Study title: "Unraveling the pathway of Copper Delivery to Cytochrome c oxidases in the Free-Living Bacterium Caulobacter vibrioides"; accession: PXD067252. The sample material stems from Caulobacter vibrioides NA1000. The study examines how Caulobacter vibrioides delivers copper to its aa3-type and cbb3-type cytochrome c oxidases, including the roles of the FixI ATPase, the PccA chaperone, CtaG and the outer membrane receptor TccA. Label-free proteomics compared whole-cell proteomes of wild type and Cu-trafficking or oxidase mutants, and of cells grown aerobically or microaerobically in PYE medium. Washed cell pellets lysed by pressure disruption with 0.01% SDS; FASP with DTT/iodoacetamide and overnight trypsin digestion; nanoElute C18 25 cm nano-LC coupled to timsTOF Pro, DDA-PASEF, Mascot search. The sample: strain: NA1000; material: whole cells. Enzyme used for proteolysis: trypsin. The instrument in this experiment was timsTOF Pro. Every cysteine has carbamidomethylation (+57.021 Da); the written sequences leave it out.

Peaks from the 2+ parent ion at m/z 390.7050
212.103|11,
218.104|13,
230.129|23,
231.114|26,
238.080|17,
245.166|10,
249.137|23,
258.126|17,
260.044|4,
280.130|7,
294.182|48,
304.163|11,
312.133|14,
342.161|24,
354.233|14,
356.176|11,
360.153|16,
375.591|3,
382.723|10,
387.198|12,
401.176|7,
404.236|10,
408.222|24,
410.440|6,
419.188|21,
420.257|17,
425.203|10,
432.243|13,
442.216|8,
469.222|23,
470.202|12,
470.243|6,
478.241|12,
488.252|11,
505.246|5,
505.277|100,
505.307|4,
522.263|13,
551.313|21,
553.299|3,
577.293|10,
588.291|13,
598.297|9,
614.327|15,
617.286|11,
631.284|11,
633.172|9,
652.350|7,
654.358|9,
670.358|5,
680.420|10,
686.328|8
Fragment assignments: b3-H2O (258.126) | y2 (294.182) | b5-H2O (469.222) | b5-NH3 (470.202) | y4-NH3 (488.252) | y4 (505.277) | y5 (652.350)
Proposed peptide: AGFNPFK
Confidence: 90%
Could also be: n/a
Modifications: none; Calculated monoisotopic mass: 779.3966 Da; Explained intensity: 29%; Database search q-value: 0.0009; Source protein: DUF3576 domain-containing protein (CCNA_03864, A0A0H3CEJ8); Protein positions: 48-54; Observed mass: 779.395 Da; Residues the ladder does not order: A1-G2, N4-P5, F6-K7